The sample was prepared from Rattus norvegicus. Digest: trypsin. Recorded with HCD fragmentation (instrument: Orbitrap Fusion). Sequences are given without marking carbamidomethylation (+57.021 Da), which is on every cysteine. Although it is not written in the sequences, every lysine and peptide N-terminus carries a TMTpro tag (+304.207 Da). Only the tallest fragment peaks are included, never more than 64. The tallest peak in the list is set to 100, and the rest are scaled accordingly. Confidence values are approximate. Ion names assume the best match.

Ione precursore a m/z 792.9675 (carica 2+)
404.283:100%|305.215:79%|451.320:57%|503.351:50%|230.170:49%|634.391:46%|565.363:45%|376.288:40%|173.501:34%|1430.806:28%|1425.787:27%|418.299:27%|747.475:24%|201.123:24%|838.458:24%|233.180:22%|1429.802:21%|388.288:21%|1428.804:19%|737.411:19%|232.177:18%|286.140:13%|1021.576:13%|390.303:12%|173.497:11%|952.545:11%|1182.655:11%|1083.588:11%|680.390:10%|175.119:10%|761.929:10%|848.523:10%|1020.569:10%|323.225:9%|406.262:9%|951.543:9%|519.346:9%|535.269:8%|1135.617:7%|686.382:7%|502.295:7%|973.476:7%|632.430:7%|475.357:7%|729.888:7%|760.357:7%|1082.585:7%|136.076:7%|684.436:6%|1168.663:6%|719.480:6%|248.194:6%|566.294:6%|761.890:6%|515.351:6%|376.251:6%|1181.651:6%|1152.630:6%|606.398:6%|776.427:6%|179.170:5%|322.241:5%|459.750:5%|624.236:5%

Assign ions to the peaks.
| m/z | ion |
|---|---|
| 305.215 | cleaved tag |
| 376.288 | a(1) |
| 404.283 | b(1) |
| 451.320 | y(1) |
| 475.357 | a(2) |
| 503.351 | b(2) |
| 565.363 | y(2) |
| 606.398 | a(3) |
| 634.391 | b(3) |
| 680.390 | y(3) |
| 719.480 | a(4) |
| 737.411 | y(4) |
| 747.475 | b(4) |
| 838.458 | y(5) |
| 848.523 | b(5) |
| 951.543 | y(6) |
| 1020.569 | b(7) |
| 1082.585 | y(7) |
| 1181.651 | y(8) |

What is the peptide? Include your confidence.
VVMITGDNK
Estimated probability: 99%